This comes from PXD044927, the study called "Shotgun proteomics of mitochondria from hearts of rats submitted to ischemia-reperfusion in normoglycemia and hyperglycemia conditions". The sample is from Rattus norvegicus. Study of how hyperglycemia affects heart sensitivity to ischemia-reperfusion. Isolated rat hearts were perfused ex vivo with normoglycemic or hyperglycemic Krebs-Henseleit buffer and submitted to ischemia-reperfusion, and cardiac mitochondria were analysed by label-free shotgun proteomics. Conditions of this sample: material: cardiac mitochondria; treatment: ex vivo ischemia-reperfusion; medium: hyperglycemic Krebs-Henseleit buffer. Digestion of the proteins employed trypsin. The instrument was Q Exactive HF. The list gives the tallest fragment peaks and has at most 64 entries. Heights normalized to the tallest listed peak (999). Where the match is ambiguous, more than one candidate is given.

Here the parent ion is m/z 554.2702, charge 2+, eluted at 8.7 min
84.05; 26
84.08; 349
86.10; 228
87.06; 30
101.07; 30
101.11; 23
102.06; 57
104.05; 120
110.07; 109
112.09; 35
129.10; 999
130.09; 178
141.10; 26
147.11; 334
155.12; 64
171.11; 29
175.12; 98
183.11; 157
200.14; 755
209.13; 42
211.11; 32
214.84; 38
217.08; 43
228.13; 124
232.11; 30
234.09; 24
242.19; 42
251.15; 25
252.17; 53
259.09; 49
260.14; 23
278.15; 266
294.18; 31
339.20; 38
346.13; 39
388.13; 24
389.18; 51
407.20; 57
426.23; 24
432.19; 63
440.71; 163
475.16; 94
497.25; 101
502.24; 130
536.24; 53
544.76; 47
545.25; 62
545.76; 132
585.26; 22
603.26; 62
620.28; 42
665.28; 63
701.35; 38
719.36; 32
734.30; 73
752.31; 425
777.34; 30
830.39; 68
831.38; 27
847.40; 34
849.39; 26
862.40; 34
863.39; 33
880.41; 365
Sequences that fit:
1. NLKSEEEMK, 0.99
Mods: none | Elemental formula: C45H78N12O18S | Share of listed intensity explained: 81% | Cleavages seen: 8 of 8 | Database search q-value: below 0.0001 | Protein match: Myoglobin (Mb, Q9QZ76) | Residues: 49-57 | Residues whose order the peaks leave open: none
Fragment annotation: 84.05 -> imm(E-H2O), 84.08 -> imm(K-NH3), 86.10 -> imm(L/I), 87.06 -> a1, 101.11 -> imm(K), 102.06 -> imm(E), 104.05 -> imm(M), 129.10 -> y1-H2O, 130.09 -> y1-NH3, 147.11 -> y1, 200.14 -> a2, 211.11 -> b2-NH3, 217.08 -> internal-SE, 228.13 -> b2, 242.19 -> internal-LK, 259.09 -> internal-EE, 260.14 -> y2-H2O, 278.15 -> y2, 339.20 -> b3-NH3, 346.13 -> internal-SEE, 388.13 -> internal-EEE, 389.18 -> y3-H2O, 407.20 -> y3, 426.23 -> b4-NH3, 432.19 -> y7-NH3 2+, 440.71 -> y7 2+, 475.16 -> internal-SEEE, 497.25 -> y8 2+, 536.24 -> y4, 545.76 -> precursor-NH3 2+, 665.28 -> y5, 701.35 -> b6, 734.30 -> y6-H2O, 752.31 -> y6, 830.39 -> b7, 862.40 -> y7-H2O, 863.39 -> y7-NH3, 880.41 -> y7